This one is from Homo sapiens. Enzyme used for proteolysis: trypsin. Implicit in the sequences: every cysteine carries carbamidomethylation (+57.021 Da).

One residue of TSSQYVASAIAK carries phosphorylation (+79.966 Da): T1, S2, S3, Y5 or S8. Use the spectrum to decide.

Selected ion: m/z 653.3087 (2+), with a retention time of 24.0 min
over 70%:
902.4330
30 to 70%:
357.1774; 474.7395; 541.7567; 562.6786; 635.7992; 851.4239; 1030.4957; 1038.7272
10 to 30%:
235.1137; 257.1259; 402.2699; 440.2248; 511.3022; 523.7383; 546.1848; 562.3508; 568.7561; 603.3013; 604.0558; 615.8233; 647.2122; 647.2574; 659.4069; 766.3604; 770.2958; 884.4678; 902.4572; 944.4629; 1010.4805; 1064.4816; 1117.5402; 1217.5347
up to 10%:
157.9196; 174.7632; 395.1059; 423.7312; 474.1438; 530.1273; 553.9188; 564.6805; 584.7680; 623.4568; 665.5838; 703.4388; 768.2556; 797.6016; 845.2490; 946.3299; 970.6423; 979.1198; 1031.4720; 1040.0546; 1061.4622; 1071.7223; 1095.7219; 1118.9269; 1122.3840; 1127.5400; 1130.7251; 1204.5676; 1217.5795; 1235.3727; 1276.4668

The assignment to Y5 agrees with y8 at 902.4330 and y9 at 1030.4957, while the assignment to S3 does not. y8 at 902.4330, y9 at 1030.4957 and y10 at 1117.5402 can be explained by Y5 but not by S2. A fit to b5 at 647.2122 and y7 at 659.4069 is obtained with Y5 and not with S8. Site: Y5. Peptide: TSSQY[+79.9663]VASAIAK.

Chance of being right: 0.99
Assignments:
902.4330 → y8
1030.4957 → y9
659.4069 → y7
647.2122 → b5
402.2699 → y4
1117.5402 → y10
1204.5676 → y11